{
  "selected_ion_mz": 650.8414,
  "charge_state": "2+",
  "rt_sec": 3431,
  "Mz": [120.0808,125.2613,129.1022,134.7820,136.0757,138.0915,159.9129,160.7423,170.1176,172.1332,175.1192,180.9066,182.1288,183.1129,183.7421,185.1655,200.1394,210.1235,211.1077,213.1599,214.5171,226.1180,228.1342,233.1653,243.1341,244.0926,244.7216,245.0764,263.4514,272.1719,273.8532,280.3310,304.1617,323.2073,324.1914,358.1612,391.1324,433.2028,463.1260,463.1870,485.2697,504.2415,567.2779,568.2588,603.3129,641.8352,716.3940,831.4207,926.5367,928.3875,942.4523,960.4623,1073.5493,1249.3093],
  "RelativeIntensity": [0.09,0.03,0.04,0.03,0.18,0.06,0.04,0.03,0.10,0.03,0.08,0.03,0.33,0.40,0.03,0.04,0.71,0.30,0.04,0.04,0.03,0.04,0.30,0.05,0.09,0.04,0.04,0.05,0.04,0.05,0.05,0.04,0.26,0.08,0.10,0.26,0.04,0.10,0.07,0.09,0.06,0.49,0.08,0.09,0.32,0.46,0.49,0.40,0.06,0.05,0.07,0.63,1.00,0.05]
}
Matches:
1. QVIEDLVAEER [very high]
PTMs: none
Formula: C55H93N15O21
Calculated monoisotopic mass: 1299.6670 Da
Share of listed intensity explained: 75%
Cleavages seen: 9 of 10
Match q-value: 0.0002
From protein: Shikimate kinase (aroK, A0A2K8U4V0)
Position in protein: 65-75
Organism: Candidatus Thiodictyon
Observed mass: 1299.668 Da
Marked peaks:
- y9, 1073.5493
- a2, 200.1394
- y8, 960.4623
- y6, 716.3940
- y4, 504.2415
- precursor-H2O 2+, 641.8352
- y7, 831.4207
- y5, 603.3129
- b2, 228.1342
- b2-H2O, 210.1235
- y2, 304.1617
- int(IED), 358.1612
- b3-NH3, 324.1914
- y3, 433.2028
- b5-NH3, 568.2588
- int(IE), 243.1341
- b3-H2O, 323.2073
- y1, 175.1192
- b5-H2O, 567.2779
- y8-H2O, 942.4523
- int(ED), 245.0764
- int(VI), 213.1599
- int(VI-CO), 185.1655
- b2-NH3, 211.1077

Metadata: The analysed material came from Candidatus Thiodictyon syntrophicum str. Cad16. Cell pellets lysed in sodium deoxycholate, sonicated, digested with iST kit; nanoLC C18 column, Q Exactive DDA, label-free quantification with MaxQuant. Conditions of this sample: strain: Cad16T; genome: GCA_002813775.1; material: cells from in situ dialysis bag culture; medium: autotrophic Pfennig's medium II; setting: Lake Cadagno chemocline, in situ. Proteolysis was carried out with trypsin. MS instrument: Q Exactive | fragmentation: HCD.